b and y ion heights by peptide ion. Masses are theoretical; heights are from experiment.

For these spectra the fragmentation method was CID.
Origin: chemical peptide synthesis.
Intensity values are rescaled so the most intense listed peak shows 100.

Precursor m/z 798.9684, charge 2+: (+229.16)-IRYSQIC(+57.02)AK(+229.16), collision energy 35
[
m/z:343.254; i:11; assignment:b1
m/z:360.717; i:1; assignment:y4 2+
m/z:375.229; i:2; assignment:b4 2+
m/z:376.276; i:38; assignment:y1
m/z:439.258; i:4; assignment:b5 2+
m/z:447.313; i:24; assignment:y2
m/z:495.800; i:2; assignment:b6 2+
m/z:499.355; i:19; assignment:b2
m/z:575.816; i:5; assignment:b7 2+
m/z:607.344; i:51; assignment:y3
m/z:611.334; i:4; assignment:b8 2+
m/z:627.845; i:14; assignment:y8 2+
m/z:662.419; i:5; assignment:b3
m/z:720.428; i:100; assignment:y4
m/z:749.451; i:15; assignment:b4
m/z:848.486; i:11; assignment:y5
m/z:877.509; i:16; assignment:b5
m/z:935.518; i:29; assignment:y6
m/z:990.593; i:22; assignment:b6
m/z:1098.582; i:51; assignment:y7
m/z:1150.624; i:7; assignment:b7
m/z:1221.661; i:24; assignment:b8
m/z:1254.683; i:7; assignment:y8
]

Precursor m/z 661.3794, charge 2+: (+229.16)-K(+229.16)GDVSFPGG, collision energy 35
[
m/z:230.114; i:26; assignment:y3
m/z:377.182; i:5; assignment:y4
m/z:429.776; i:8; assignment:b4 2+
m/z:464.214; i:10; assignment:y5
m/z:473.292; i:39; assignment:b5 2+
m/z:546.826; i:100; assignment:b6 2+
m/z:563.282; i:2; assignment:y6
m/z:587.428; i:7; assignment:b1
m/z:595.353; i:15; assignment:b7 2+
m/z:623.863; i:53; assignment:b8 2+
m/z:759.477; i:14; assignment:b3
m/z:858.545; i:7; assignment:b4
m/z:945.577; i:16; assignment:b5
m/z:1092.645; i:55; assignment:b6
]

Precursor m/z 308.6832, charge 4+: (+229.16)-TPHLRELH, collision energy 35
[
m/z:156.077; i:21; assignment:y1
m/z:223.134; i:4; assignment:y5 3+
m/z:269.161; i:45; assignment:y2
m/z:277.656; i:6; assignment:y4 2+
m/z:278.843; i:8; assignment:b5 3+
m/z:283.168; i:21; assignment:b3 2+
m/z:301.172; i:45; assignment:y7 3+
m/z:321.857; i:23; assignment:b6 3+
m/z:331.218; i:47; assignment:b1
m/z:334.198; i:100; assignment:y5 2+
m/z:339.710; i:2; assignment:b4 2+
m/z:359.552; i:17; assignment:b7 3+
m/z:398.203; i:6; assignment:y3
m/z:402.727; i:51; assignment:y6 2+
m/z:428.271; i:6; assignment:b2
m/z:451.254; i:11; assignment:y7 2+
m/z:482.282; i:4; assignment:b6 2+
]

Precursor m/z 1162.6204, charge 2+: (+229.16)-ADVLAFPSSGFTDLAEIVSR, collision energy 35
[
m/z:416.234; i:33; assignment:b2
m/z:474.303; i:4; assignment:y4
m/z:515.303; i:19; assignment:b3
m/z:603.346; i:2; assignment:y5
m/z:628.387; i:32; assignment:b4
m/z:674.383; i:2; assignment:y6
m/z:699.424; i:58; assignment:b5
m/z:787.467; i:27; assignment:y7
m/z:846.492; i:56; assignment:b6
m/z:902.494; i:3; assignment:y8
m/z:943.545; i:1; assignment:b7
m/z:1003.542; i:3; assignment:y9
m/z:1030.577; i:2; assignment:b8
m/z:1117.609; i:2; assignment:b9
m/z:1207.632; i:6; assignment:y11
m/z:1294.664; i:4; assignment:y12
m/z:1321.699; i:2; assignment:b11
m/z:1381.696; i:6; assignment:y13
m/z:1422.747; i:2; assignment:b12
m/z:1478.749; i:100; assignment:y14
m/z:1537.774; i:13; assignment:b13
m/z:1625.817; i:30; assignment:y15
m/z:1650.858; i:2; assignment:b14
m/z:1696.854; i:20; assignment:y16
m/z:1721.895; i:1; assignment:b15
m/z:1809.938; i:11; assignment:y17
m/z:1850.937; i:3; assignment:b16
m/z:1909.007; i:11; assignment:y18
m/z:1964.021; i:1; assignment:b17
]

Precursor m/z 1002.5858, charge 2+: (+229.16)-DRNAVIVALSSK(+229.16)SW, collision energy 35
[
m/z:345.197; i:12; assignment:b1
m/z:501.298; i:5; assignment:b2
m/z:504.290; i:1; assignment:y7 2+
m/z:534.822; i:2; assignment:b8 2+
m/z:553.824; i:1; assignment:y8 2+
m/z:591.364; i:2; assignment:b9 2+
m/z:615.341; i:4; assignment:b3
m/z:649.387; i:5; assignment:y3
m/z:659.900; i:2; assignment:y10 2+
m/z:678.396; i:1; assignment:b11 2+
m/z:686.378; i:10; assignment:b4
m/z:736.419; i:11; assignment:y4
m/z:785.447; i:9; assignment:b5
m/z:823.451; i:23; assignment:y5
m/z:830.491; i:100; assignment:y13 2+
m/z:857.025; i:17; assignment:b12 2+
m/z:898.531; i:13; assignment:b6
m/z:900.541; i:63; assignment:b13 2+
m/z:936.535; i:16; assignment:y6
m/z:1007.572; i:8; assignment:y7
m/z:1068.636; i:11; assignment:b8
m/z:1106.641; i:15; assignment:y8
m/z:1181.720; i:13; assignment:b9
m/z:1219.725; i:11; assignment:y9
m/z:1268.752; i:4; assignment:b10
m/z:1318.793; i:7; assignment:y10
m/z:1355.784; i:3; assignment:b11
m/z:1389.830; i:5; assignment:y11
m/z:1503.873; i:7; assignment:y12
m/z:1659.974; i:8; assignment:y13
]

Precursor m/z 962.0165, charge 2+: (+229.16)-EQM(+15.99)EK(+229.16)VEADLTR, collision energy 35
[
m/z:276.167; i:1; assignment:y2
m/z:359.213; i:9; assignment:b1
m/z:389.251; i:100; assignment:y3
m/z:487.271; i:14; assignment:b2
m/z:504.278; i:9; assignment:y4
m/z:575.315; i:60; assignment:y5
m/z:580.845; i:10; assignment:y8 2+
m/z:610.341; i:1; assignment:b6 2+
m/z:634.307; i:3; assignment:b3
m/z:645.367; i:6; assignment:y9 2+
m/z:674.863; i:3; assignment:b7 2+
m/z:704.357; i:14; assignment:y6
m/z:710.381; i:2; assignment:b8 2+
m/z:718.884; i:6; assignment:y10 2+
m/z:763.349; i:14; assignment:b4
m/z:767.895; i:15; assignment:b9 2+
m/z:782.914; i:24; assignment:y11 2+
m/z:803.426; i:16; assignment:y7
m/z:824.437; i:9; assignment:b10 2+
m/z:874.961; i:17; assignment:b11 2+
m/z:1120.607; i:6; assignment:b5
m/z:1160.684; i:38; assignment:y8
m/z:1219.676; i:6; assignment:b6
m/z:1289.726; i:10; assignment:y9
m/z:1348.718; i:24; assignment:b7
m/z:1419.755; i:6; assignment:b8
m/z:1436.762; i:2; assignment:y10
m/z:1534.782; i:46; assignment:b9
m/z:1564.820; i:4; assignment:y11
m/z:1647.866; i:4; assignment:b10
m/z:1748.914; i:10; assignment:b11
]

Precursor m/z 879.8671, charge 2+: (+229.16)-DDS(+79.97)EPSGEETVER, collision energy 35
[
m/z:304.162; i:2; assignment:y2
m/z:345.197; i:16; assignment:b1
m/z:381.685; i:14; assignment:y6 2+
m/z:403.230; i:5; assignment:y3
m/z:410.196; i:8; assignment:y7 2+
m/z:453.712; i:37; assignment:y8 2+
m/z:460.224; i:61; assignment:b2
m/z:502.238; i:8; assignment:y9 2+
m/z:504.278; i:23; assignment:y4
m/z:566.759; i:2; assignment:y10 2+
m/z:627.222; i:20; assignment:b3
m/z:633.320; i:36; assignment:y5
m/z:650.259; i:4; assignment:y11 2+
m/z:707.772; i:8; assignment:y12 2+
m/z:756.265; i:18; assignment:b4
m/z:762.363; i:14; assignment:y6
m/z:819.384; i:24; assignment:y7
m/z:853.318; i:15; assignment:b5
m/z:906.416; i:4; assignment:y8
m/z:940.350; i:4; assignment:b6
m/z:997.371; i:5; assignment:b7
m/z:1003.469; i:100; assignment:y9
m/z:1126.414; i:11; assignment:b8
m/z:1132.512; i:40; assignment:y10
m/z:1255.457; i:10; assignment:b9
m/z:1299.510; i:24; assignment:y11
m/z:1414.537; i:8; assignment:y12
m/z:1455.573; i:2; assignment:b11
m/z:1584.615; i:10; assignment:b12
]